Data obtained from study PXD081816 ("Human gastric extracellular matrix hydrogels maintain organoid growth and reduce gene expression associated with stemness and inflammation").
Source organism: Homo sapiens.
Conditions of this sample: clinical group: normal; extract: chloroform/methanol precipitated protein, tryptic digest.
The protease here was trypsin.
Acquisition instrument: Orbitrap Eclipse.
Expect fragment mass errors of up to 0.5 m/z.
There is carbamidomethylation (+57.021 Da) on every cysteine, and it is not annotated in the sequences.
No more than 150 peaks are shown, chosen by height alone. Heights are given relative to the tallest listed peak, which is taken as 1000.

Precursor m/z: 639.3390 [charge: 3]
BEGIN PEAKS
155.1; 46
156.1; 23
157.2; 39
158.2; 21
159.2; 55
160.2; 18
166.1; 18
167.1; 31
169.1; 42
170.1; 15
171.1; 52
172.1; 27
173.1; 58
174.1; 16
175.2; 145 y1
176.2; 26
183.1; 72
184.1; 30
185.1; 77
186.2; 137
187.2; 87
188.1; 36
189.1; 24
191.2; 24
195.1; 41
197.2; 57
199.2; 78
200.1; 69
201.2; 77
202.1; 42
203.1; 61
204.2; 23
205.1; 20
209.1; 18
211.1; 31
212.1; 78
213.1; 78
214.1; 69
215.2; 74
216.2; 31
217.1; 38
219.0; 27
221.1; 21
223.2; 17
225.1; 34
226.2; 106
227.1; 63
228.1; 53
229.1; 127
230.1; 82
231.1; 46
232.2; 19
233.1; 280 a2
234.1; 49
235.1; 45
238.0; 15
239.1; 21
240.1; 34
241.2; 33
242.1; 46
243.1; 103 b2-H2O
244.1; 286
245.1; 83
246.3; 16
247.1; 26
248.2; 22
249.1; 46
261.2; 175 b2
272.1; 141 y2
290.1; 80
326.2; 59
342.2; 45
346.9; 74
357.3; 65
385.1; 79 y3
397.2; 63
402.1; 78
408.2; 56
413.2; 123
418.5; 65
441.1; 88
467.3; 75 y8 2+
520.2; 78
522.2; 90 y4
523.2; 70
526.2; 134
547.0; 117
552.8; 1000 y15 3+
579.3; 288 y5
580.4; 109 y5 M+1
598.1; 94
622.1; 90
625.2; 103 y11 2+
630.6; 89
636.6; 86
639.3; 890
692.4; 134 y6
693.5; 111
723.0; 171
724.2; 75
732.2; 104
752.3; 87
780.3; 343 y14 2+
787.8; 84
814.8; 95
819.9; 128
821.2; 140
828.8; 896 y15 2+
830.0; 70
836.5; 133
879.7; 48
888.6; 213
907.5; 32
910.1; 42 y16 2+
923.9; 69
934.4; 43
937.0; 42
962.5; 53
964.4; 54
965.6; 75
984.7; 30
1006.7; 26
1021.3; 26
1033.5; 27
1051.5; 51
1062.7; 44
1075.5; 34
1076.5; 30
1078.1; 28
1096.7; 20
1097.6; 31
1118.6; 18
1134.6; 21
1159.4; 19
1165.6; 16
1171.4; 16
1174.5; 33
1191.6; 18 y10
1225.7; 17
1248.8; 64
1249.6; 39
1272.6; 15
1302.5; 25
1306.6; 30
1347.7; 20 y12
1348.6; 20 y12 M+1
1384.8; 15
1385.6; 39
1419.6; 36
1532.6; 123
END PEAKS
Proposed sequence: PYPPNVGEEIQIGHIPR (90%); DQLM(+15.99)PLPVKVSSSEELK (5%)
Another sequence also explains some of the peaks.
Modified residues: none
Molecular formula: C87H134N24O25
Theoretical neutral mass: 1914.9952 Da
Backbone bonds with an ion: 13 of 16
Observed mass: 1914.995 Da
Residues the ladder does not order: P4-N5, I10-Q11